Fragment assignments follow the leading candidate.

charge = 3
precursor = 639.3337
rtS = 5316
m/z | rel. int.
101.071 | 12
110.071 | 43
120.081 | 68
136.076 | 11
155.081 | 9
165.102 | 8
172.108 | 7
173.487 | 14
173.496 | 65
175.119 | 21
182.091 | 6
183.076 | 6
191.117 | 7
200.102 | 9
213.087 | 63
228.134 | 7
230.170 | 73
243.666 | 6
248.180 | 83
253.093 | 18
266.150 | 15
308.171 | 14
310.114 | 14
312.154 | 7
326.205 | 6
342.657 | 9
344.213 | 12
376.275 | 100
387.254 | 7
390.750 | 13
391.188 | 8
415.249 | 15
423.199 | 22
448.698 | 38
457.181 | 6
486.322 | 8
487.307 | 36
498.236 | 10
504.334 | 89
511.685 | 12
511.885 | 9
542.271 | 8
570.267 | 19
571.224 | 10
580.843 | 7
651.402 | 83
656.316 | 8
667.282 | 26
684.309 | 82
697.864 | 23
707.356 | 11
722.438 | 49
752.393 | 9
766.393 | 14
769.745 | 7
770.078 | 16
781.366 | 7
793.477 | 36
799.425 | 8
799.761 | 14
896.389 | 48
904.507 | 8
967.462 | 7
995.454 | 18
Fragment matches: y1 +K[TMT6plex] at 376.28; y2 +Q at 504.33; y3 +F at 651.40; y3²⁺ at 326.21; y4 +A at 722.44; y5 +A at 793.48; b3 +LGH at 308.17; b4 +D at 423.20; b5 +F at 570.27; b6 +N at 684.31; b6²⁺ at 342.66; b7 +P at 781.37; b7²⁺ at 391.19; b8 +D at 896.39; b8²⁺ at 448.70; b9 +V at 995.45; b9²⁺ at 498.24; y2-H2O at 486.32; y2-NH3 at 487.31; y6-NH3 at 904.51; b6-NH3 at 667.28; a5 at 542.27; a6 at 656.32; a9 at 967.46; internal QA-CO at 172.11; internal QA at 200.10; internal PD at 213.09; internal VQ at 228.13; internal HD at 253.09; internal GHD at 310.11; internal PDV at 312.15; internal GHDF at 457.18; immonium Q at 101.07; immonium H at 110.07; immonium F at 120.08; intact tag at 230.17
Possible sequences:
- LGHDFNPDVQAAFQK[TMT6plex] (confidence 0.99)
Elemental formula: C84[13C]4H131N22[15N]O25 | Share of listed intensity explained: 71% | Backbone bonds with an ion: 12 of 14 | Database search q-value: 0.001 | Precursor neutral mass: 1914.979 Da | Order taken from the database: L1-H3

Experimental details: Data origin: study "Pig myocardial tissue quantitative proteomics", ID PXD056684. The origin of the sample is Sus scrofa domesticus. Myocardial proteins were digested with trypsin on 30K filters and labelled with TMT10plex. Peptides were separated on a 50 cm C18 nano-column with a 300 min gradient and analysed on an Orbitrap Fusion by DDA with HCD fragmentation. The sample: strain: Large White; material: myocardial tissue. Protease used: trypsin. Instrument used: Orbitrap Fusion. Fragmentation used: HCD.